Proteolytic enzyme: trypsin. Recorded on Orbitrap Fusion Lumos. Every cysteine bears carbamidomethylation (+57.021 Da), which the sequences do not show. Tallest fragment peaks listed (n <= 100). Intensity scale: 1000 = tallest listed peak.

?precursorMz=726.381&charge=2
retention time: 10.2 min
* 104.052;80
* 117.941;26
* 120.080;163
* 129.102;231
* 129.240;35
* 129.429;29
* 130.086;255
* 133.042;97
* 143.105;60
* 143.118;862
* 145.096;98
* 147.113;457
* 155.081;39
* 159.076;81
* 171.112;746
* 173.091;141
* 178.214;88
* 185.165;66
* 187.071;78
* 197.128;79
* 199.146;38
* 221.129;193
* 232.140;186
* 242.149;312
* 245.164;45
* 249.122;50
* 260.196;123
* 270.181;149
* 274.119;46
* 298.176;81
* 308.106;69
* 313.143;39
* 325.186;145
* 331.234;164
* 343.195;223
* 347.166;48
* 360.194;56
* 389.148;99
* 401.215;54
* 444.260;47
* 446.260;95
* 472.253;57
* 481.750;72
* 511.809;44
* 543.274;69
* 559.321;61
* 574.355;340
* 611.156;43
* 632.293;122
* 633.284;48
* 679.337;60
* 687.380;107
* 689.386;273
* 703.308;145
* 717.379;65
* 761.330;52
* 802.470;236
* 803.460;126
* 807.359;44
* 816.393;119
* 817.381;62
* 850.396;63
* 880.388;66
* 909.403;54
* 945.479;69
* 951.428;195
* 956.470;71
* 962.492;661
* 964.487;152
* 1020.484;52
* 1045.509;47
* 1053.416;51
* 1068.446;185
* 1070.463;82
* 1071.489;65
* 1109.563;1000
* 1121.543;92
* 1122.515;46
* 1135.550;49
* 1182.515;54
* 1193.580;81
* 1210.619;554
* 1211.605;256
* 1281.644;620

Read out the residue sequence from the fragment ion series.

Precursor neutral mass is 1450.747 Da (m/z 726.381, charge state 2+).

Here is the y series, read from the C-terminus and starting from water plus a proton (19.018):
y1 147.113: +128.095 = K
y2 260.196: +113.083 = L/I
y3 331.234: +71.038 = A
y4 446.260: +115.026 = D
y5 574.355: +128.095 = K
y6 689.386: +115.031 = D
y7 802.470: +113.084 = L/I
y8 962.492: +160.022 = C(+57.02)
y9 1109.563: +147.071 = F
y10 1210.619: +101.056 = T
y11 1281.644: +71.025 = A
Whole peptide (MH+) minus the last y ion: 170.11 = a gap (could be A + V, or G + L/I, in either order)

With a proton (1.007) as the starting point, the b ladder from the N-terminus reads:
b2 171.112: +170.105 = a gap (could be A + V, or G + L/I, in either order)
b3 242.149: +71.037 = A
b4 343.195: +101.046 = T

These singly charged ions give only part of the sequence: (170.105 Da)ATFCLDKDALK. Each L may be isoleucine.

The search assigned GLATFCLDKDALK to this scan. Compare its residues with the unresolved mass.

Gap 170.105 -> GL (170.106)
Its calculated mass is 1450.749 Da, and the precursor gives 1450.747.

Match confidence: 0.99
Matched peaks:
147.113  y1+
260.196  y2+
331.234  y3+
446.260  y4+
574.355  y5+
689.386  y6+
802.470  y7+
962.492  y8+
481.750  y8++
1109.563  y9+
1210.619  y10+
1281.644  y11+
171.112  b2+
242.149  b3+
343.195  b4+
129.102  y1-H2O+
130.086  y1-NH3+
945.479  y8-NH3+
1193.580  y10-NH3+
325.186  b4-H2O+
472.253  b5-H2O+
632.293  b6-H2O+
143.118  a2+
717.379  parent-H2O++
145.096  internal-AT-CO
155.081  internal-AT-H2O
159.076  internal-DA-CO
173.091  internal-AT
187.071  internal-DA
221.129  internal-TF-CO
249.122  internal-TF
274.119  internal-CL
308.106  internal-FC
389.148  internal-CLD
120.080  imm F
133.042  imm C(cam)